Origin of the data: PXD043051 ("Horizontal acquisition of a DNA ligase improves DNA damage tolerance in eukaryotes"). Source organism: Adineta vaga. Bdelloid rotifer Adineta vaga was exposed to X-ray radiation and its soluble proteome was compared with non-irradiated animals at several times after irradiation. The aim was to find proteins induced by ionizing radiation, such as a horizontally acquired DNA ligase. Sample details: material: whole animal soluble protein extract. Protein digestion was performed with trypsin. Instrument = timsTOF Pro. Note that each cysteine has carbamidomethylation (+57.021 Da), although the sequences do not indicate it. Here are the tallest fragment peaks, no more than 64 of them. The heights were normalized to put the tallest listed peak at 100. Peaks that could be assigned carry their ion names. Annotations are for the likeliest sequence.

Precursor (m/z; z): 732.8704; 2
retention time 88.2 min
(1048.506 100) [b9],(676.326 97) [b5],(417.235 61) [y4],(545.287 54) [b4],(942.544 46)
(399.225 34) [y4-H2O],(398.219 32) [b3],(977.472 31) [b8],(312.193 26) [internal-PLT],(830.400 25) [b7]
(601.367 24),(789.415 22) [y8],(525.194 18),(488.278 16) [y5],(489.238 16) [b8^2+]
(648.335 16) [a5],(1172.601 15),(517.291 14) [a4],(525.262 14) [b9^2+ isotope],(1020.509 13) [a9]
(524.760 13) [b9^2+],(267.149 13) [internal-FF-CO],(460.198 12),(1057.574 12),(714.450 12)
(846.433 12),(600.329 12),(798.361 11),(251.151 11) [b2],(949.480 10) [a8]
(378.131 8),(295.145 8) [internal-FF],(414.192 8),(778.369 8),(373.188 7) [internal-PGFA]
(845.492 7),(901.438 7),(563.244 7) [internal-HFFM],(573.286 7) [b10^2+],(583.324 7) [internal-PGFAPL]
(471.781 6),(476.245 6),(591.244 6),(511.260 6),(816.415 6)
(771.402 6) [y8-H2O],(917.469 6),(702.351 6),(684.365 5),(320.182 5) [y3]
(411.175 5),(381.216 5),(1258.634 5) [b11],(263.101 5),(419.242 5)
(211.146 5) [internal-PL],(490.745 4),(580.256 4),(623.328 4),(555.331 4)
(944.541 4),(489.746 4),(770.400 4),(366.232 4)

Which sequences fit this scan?
LHFFMPGFAPLTS, 0.99

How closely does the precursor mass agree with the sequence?
theoretical_mz=732.8708; error=-0.6 ppm.

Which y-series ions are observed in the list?
y3, y4, y5 and y8.

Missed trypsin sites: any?
Missed cleavages: none.

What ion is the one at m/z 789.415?
At m/z 789.415 the ion is y8, which denotes the last 8 residues (PGFAPLTS), charge 1+.